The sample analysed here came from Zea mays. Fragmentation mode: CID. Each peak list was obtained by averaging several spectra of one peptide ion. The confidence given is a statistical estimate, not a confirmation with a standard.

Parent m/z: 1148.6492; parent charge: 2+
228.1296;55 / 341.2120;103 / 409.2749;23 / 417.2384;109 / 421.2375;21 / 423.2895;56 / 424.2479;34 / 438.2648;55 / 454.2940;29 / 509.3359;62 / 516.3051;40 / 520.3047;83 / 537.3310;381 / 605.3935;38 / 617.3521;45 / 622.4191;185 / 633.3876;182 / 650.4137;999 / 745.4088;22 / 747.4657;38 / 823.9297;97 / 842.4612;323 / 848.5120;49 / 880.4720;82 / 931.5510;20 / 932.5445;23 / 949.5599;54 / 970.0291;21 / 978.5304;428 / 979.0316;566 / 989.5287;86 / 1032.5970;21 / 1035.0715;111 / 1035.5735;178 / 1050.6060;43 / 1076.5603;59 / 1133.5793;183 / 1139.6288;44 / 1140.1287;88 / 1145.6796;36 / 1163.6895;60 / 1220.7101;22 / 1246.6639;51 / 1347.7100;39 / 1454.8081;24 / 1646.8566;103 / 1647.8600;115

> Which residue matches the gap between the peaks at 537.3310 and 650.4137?
For a gap of 113.0827, the match is leucine or isoleucine (L/I), with residue mass 113.0841.

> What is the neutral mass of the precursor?
2295.284 Da, calculated as (m/z − 1.00728) × 2.

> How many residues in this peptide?
It contains 21 residues.

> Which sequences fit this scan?
LNLPVLPTTTIGSFPQTVELR, 99%

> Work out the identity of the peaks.
b2 (228.1296); b3 (341.2120); y3 (417.2384); b4-17 (421.2375); int. LPVL (423.2895); int. NLPV (424.2479); b4 (438.2648); a5 (509.3359); y4 (516.3051); b5-17 (520.3047); b5 (537.3310); y5 (617.3521); a6 (622.4191); b6-17 (633.3876); b6 (650.4137); y6 (745.4088); b7 (747.4657); y15^2+ (823.9297); y7 (842.4612); b8 (848.5120); y16^2+ (880.4720); b9-18 (931.5510); b9-18 iso1 (932.5445); b9 (949.5599); y18^2+ (978.5304); y18^2+ iso1 (979.0316); y8 (989.5287); b10-18 (1032.5970); y19^2+ (1035.0715); y19^2+ iso1 (1035.5735); b10 (1050.6060); y9 (1076.5603); y10 (1133.5793); prec-18^2+ (1139.6288); prec-17^2+ (1140.1287); b11-18 (1145.6796); b11 (1163.6895); b12 (1220.7101); y11 (1246.6639); y12 (1347.7100); b14 (1454.8081); y15 (1646.8566); y15 iso1 (1647.8600)

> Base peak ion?
For m/z 650.4137, the assignment is b6: the first 6 residues (LNLPVL), charge 1+.